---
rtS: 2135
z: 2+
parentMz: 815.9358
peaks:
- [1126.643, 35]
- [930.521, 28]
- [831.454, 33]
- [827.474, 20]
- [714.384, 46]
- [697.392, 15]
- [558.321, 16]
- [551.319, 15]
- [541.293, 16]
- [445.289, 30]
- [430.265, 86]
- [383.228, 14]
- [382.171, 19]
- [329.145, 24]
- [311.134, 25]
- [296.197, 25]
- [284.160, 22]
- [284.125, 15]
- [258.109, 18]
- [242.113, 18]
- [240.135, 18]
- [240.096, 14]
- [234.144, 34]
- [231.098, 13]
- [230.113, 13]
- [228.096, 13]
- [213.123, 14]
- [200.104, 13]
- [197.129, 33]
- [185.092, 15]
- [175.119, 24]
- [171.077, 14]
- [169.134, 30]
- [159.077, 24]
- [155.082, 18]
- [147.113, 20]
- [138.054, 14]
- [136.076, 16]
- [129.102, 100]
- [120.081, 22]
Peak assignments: {"y1": 147.113, "y2": 234.144, "y4": 430.265, "y5": 558.321, "y8": 831.454, "y9": 930.521, "y11": 1126.643, "b2": 159.077, "y1-H2O": 129.102, "y5-NH3": 541.293, "b3-H2O": 228.096, "b4-H2O": 329.145, "internal SPV": 284.160, "internal PVV": 296.197, "internal SPVV": 383.228}
Plausible peptides:
  ASSTASPVVSSVQPVSK, probability 99%
Modifications: none | Formula: C69H119N19O26 | Theoretical neutral mass: 1629.8574 Da | Explained intensity: 50% | Bond coverage: 8 of 16 | Observed mass: 1629.857 Da | Residues whose order the peaks leave open: A1-S2, S3-S6, P7-V8, S10-V12, P14-V15

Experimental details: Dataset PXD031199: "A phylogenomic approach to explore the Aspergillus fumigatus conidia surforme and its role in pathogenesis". Recorded for this sample: material: conidial surface peptides (trypsin shaving); medium: potato dextrose agar. Proteolysis: trypsin. The spectra were recorded on Q Exactive HF.